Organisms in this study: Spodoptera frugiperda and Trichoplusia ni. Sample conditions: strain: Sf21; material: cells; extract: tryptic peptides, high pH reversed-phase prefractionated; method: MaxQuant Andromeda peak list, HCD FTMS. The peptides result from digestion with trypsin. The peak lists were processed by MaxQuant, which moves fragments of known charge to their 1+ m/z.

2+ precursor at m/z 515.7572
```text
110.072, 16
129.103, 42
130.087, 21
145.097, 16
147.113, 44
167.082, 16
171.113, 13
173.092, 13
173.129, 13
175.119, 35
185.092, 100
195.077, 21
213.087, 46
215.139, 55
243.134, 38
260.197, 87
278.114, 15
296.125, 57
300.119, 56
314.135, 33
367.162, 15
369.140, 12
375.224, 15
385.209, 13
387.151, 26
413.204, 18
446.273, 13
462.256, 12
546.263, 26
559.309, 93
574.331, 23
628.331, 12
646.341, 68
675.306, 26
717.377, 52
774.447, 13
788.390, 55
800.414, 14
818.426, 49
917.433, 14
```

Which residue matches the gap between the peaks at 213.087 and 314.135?
Difference 101.048, in line with threonine (T) (residue mass 101.048).

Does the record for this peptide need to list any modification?
Negative.

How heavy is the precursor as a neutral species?
The value is 1029.500 Da, the product of (m/z − 1.00728) and 2.

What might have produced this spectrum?
1) DPTASPSDLK (99%)

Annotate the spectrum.
185.092,a2
559.309,y5
260.197,y2
646.341,y6
296.125,b3-H2O
300.119,int(PSD)
717.377,y7
818.426,y8
213.087,b2
147.113,y1
129.103,y1-H2O
314.135,b3
387.151,int(SPSD)
195.077,b2-H2O
130.087,y1-NH3
413.204,int(PSDL)
145.097,int(TA-CO)
367.162,b4-H2O
375.224,y3
800.414,y8-H2O
173.092,int(TA)
628.331,y6-H2O
462.256,y4

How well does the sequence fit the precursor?
Theory gives m/z 515.7562; the error is then +1.9 ppm.